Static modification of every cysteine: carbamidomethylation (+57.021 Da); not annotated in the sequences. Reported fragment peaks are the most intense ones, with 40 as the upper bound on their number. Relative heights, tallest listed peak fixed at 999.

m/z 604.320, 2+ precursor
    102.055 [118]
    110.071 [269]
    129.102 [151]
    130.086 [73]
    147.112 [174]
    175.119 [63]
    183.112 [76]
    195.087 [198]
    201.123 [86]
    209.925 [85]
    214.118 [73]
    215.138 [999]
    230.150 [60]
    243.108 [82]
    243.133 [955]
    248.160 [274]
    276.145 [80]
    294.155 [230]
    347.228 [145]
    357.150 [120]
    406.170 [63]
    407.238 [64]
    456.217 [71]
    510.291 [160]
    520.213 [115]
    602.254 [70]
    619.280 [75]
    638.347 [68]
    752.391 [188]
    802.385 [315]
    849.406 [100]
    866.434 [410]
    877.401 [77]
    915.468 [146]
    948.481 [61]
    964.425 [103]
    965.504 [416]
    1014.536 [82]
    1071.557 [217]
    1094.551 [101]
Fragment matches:
- 147.112: y(1)
- 248.160: y(2)
- 347.228: y(3)
- 510.291: y(4)
- 638.347: y(5)
- 752.391: y(6)
- 866.434: y(7)
- 965.504: y(8)
- 1094.551: y(9)
- 243.133: b(2)
- 129.102: y(1)-H2O
- 130.086: y(1)-NH3
- 230.150: y(2)-H2O
- 849.406: y(7)-NH3
- 948.481: y(8)-NH3
- 215.138: a(2)
- 183.112: VT-H2O internal
- 201.123: VT internal
- 214.118: VN internal
- 243.108: NQ internal
- 357.150: NNQ internal
- 406.170: NQY internal
- 456.217: VNNQ internal
- 520.213: NNQY internal
- 102.055: Imm-E
Best candidate: LEVNNQYVTK
How sure: 0.99
PTMs: none | Chemical formula: C53H86N14O18 | Explained intensity: 71% | Bond coverage: 9 of 9 | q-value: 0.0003

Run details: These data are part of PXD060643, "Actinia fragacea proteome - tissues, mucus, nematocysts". Species sampled: Actinia fragacea. Sample details: extract: SDT buffer protein extract, trypsin digest. Proteolysis: trypsin. Data were collected on Q Exactive HF.